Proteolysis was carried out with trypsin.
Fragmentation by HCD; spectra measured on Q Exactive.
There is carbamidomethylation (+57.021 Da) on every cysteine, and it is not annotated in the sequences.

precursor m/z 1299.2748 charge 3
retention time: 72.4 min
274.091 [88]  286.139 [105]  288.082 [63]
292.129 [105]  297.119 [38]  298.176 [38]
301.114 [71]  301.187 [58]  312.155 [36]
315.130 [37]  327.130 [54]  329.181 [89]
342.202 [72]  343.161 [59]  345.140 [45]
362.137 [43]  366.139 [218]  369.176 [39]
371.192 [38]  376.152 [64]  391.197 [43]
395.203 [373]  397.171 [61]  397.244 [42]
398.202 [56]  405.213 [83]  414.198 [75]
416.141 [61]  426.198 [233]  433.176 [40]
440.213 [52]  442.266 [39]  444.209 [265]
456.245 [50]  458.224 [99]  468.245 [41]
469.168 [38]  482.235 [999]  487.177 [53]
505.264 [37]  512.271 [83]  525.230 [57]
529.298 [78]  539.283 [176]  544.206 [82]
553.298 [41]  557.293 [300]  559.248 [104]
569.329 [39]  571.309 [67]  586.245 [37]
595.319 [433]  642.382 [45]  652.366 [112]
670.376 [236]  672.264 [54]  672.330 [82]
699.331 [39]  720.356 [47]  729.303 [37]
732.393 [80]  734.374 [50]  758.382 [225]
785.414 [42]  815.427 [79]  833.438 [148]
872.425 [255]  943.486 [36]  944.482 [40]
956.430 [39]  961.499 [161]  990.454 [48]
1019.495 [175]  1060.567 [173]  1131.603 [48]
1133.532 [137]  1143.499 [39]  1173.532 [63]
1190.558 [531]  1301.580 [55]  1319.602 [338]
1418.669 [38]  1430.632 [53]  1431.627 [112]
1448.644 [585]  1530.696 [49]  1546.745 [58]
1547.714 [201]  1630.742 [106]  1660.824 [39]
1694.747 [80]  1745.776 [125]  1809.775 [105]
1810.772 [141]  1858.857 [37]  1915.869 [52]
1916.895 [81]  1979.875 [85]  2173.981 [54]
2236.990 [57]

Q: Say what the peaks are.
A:
y3 +YGR 395.203
y4 +S 482.235
y5 +L 595.319
y6 +Y 758.382
y7 +N 872.425
y8 +F 1019.495
y9 +N 1133.532
y10 +G 1190.558
y11 +E 1319.602
y12 +E 1448.644
y13 +V 1547.714
y14 +M(+15.99) 1694.747
y15 +D 1809.775
y17 +GL 1979.875
y19 +EQ 2236.990
b4 329.181
b5 +D 444.209
b6 +I 557.293
b7 +L 670.376
b8 +Y 833.438
b9 +Q 961.499
b10 +V 1060.567
b11 +A 1131.603
b14 +DGD 1418.669
b15 +Q 1546.745
y10-NH3 1173.532
y11-H2O 1301.580
y12-H2O 1430.632
y12-NH3 1431.627
y13-NH3 1530.696
y14-CH4SO 1630.742
y15-CH4SO 1745.776
y16-CH4SO 1858.857
y17-CH4SO 1915.869
b5-H2O 426.198
b6-H2O 539.283
b7-H2O 652.366
b8-H2O 815.427
b9-H2O 943.486
a4 301.187
a6 529.298
a7 642.382
AVD internal 286.139
DGD internal 288.082
YQ internal 292.129
EQG-H2O internal 297.119
GDQ internal 301.114
EQG internal 315.130
DIL internal 342.202
GAVD internal 343.161
DM(+15.99)V internal 362.137
QIE internal 371.192
LDM(+15.99) internal 376.152
YQV internal 391.197
LYQ internal 405.213
QVAD internal 414.198
DGDQ internal 416.141
GLDM(+15.99) internal 433.176
DILY internal 505.264
b9-H2O isotope 944.482
y15 isotope 1810.772

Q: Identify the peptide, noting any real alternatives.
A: TGAVDILYQVADGDQIEQGLDM(+15.99)VEEGNFNYLSYGR, probability 99%

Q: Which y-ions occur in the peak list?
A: y3, y4, y5, y6, y7, y8, y9, y10, y11, y12, y13, y14, y15, y17 and y19.